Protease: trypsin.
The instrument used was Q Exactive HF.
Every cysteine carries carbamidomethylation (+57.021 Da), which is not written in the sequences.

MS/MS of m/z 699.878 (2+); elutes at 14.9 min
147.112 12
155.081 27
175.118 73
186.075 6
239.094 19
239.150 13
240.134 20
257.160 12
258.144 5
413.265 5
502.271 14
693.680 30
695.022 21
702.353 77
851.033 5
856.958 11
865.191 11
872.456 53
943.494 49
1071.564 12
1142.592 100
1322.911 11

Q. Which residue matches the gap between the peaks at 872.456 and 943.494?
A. The distance between the peaks is 71.038, which fits the residue mass of alanine (A), 71.037.

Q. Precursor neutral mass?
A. The value is 1397.741 Da, the product of (m/z − 1.00728) and 2.

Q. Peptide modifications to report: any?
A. None.

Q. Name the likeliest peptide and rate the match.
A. KQAQAAVAEQAQR - secure, 99%

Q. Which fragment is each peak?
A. 175.118 (y_1); 239.150 (b_2-H2O); 240.134 (b_2-NH3); 257.160 (b_2); 502.271 (y_4); 702.353 (y_6); 872.456 (y_8); 943.494 (y_9); 1142.592 (y_11)

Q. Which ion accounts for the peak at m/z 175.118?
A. m/z 175.118 corresponds to y_1, i.e. the last residue (R), charge 1+.

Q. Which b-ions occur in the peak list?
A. b2.